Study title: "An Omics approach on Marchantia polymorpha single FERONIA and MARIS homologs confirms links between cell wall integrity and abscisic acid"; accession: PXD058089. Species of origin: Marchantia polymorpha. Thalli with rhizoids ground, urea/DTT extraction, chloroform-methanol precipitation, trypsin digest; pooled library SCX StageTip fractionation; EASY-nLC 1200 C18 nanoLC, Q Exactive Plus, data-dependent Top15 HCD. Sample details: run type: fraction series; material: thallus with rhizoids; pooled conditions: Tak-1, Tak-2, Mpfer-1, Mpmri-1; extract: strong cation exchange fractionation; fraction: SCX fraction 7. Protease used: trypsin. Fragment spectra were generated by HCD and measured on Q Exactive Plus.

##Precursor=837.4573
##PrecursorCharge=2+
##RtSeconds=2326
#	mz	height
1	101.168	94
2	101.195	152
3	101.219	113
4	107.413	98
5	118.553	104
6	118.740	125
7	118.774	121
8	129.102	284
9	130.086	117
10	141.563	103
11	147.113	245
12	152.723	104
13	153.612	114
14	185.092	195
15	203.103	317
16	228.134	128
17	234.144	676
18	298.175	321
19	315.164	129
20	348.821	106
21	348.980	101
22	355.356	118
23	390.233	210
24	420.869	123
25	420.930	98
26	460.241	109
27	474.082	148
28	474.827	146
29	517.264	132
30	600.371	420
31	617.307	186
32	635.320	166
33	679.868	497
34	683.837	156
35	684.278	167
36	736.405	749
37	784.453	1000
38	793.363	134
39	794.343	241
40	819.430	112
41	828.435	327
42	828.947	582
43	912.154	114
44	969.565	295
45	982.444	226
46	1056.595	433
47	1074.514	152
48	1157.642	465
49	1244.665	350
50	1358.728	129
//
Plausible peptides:
1) TTLNSTSGKPSPLGVSK [almost certain]
Mods: none; Formula: C71H124N20O26; Mass error: +0.3 ppm; Intensity explained: 65%; Cleavages seen: 11 of 16; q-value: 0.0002; Precursor neutral mass: 1672.900 Da
Matched peaks:
m/z 129.102: y(1)-H2O
m/z 130.086: y(1)-NH3
m/z 147.113: y(1)
m/z 185.092: b(2)-H2O
m/z 203.103: b(2)
m/z 228.134: internal LN
m/z 234.144: y(2)
m/z 298.175: b(3)-H2O
m/z 315.164: internal LNS
m/z 390.233: y(4)
m/z 517.264: b(5)
m/z 600.371: y(6)
m/z 679.868: y(14)++
m/z 736.405: y(15)++
m/z 784.453: y(8)
m/z 828.947: precursor-NH3++
m/z 969.565: y(10)
m/z 1056.595: y(11)
m/z 1157.642: y(12)
m/z 1244.665: y(13)
m/z 1358.728: y(14)